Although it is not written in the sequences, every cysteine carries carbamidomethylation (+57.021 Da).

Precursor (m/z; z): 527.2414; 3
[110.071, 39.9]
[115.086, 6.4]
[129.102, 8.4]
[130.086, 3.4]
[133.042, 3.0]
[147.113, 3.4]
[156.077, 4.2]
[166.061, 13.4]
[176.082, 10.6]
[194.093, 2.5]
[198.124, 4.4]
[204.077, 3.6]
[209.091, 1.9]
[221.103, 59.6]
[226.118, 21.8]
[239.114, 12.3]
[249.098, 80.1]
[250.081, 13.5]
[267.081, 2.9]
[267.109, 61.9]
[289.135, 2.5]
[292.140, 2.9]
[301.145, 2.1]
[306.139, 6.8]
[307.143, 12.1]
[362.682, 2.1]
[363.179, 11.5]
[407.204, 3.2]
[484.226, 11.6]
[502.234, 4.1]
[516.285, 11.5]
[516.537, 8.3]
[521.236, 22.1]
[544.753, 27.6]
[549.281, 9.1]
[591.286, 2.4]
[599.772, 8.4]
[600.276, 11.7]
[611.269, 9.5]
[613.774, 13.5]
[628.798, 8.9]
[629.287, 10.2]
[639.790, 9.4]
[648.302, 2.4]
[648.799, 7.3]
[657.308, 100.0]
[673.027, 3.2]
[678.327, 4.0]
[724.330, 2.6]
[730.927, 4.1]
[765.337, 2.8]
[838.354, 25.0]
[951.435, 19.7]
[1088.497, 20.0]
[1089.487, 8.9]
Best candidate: EHPQHLCEK(gg)CK
Confidence: confident, 99%
Alternative assignments: none found
Mass error: -0.5 ppm
Cleavages seen: 9 of 10
From protein: Zinc finger CCHC domain-containing protein 24 (Zcchc24, B2RVL6)
Residues: 221-231
Annotation:
110.07  imm. H
129.10  y1-H2O+
130.09  y1-NH3+
133.04  imm. C(cam)
147.11  y1+
198.12  int PQ-CO
226.12  int PQ
239.11  a2+
249.10  b2-H2O+
267.11  b2+
289.14  y2-H2O+
306.14  b5-H2O++
307.14  y2+
362.68  b6-H2O++
363.18  int HPQ
484.23  y10+++
521.24  precursor-H2O+++
544.75  y7++
549.28  y3+
599.77  y8-H2O++
600.28  y8-H2O++ iso1
611.27  b5-H2O+
648.30  y9-H2O++
648.80  y9-NH3++
657.31  y9++
678.33  y4+
765.34  int PQHLCE
838.35  y5+
951.44  y6+
1088.50  y7+

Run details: This sample is of Mus musculus origin. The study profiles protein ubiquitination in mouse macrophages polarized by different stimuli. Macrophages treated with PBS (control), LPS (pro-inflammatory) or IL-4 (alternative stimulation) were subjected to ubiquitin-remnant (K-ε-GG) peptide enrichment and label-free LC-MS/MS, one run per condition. Recorded for this sample: material: macrophages; treatment: vehicle (PBS); extract: K-ε-GG ubiquitin remnant peptide enrichment. Cleavage enzyme: trypsin. Mass spectrometer Q Exactive, fragmentation HCD.